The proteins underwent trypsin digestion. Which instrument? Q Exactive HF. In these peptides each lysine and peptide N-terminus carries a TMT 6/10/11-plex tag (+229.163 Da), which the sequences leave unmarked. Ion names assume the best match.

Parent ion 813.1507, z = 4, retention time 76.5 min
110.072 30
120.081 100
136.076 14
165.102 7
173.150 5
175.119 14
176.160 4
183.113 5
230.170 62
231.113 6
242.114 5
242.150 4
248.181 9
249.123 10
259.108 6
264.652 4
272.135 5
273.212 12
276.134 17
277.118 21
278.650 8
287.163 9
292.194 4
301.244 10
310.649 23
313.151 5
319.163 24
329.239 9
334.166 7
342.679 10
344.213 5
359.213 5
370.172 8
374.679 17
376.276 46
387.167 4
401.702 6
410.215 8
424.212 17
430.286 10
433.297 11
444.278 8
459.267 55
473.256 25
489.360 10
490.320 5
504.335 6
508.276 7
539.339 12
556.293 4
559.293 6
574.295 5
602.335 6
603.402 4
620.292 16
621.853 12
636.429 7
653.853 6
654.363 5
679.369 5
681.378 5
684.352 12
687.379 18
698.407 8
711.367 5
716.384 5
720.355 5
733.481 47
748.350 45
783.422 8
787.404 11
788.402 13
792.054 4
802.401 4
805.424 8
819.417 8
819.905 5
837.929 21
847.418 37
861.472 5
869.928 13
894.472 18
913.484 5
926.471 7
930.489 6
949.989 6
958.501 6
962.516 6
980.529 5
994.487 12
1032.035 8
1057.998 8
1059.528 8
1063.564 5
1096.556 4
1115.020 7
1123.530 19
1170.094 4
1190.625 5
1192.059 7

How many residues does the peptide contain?
Length: 23 residues.

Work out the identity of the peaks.
120.08 is imm. F; 175.12 is y1; 230.17 is tag ion; 272.14 is y2-NH3; 359.21 is b1; 401.70 is y7++; 459.27 is y4; 473.26 is b2; 556.29 is b3-CH4SO; 574.30 is y5; 620.29 is b3; 621.85 is y9-CH4SO++; 653.85 is y9++; 679.37 is y10-CH4SO++; 684.35 is b4-CH4SO; 687.38 is y6; 711.37 is y10++; 720.36 is a4; 748.35 is b4; 783.42 is b5-CH4SO; 802.40 is y7; 837.93 is y13-CH4SO++; 847.42 is b5; 869.93 is y13++; 894.47 is y14-CH4SO++; 926.47 is y14++; 930.49 is b6-CH4SO; 994.49 is b6; 1059.53 is b7-CH4SO; 1123.53 is b7

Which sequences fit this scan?
- ENM[Oxidation]QVFEFQLTSEDM[Oxidation]KDLDGLNR: 0.99

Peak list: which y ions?
y1, y4, y5, y6, y7, y9, y10, y13 and y14.

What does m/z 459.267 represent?
m/z 459.267 represents y4, namely the last 4 residues (GLNR), charge 1+.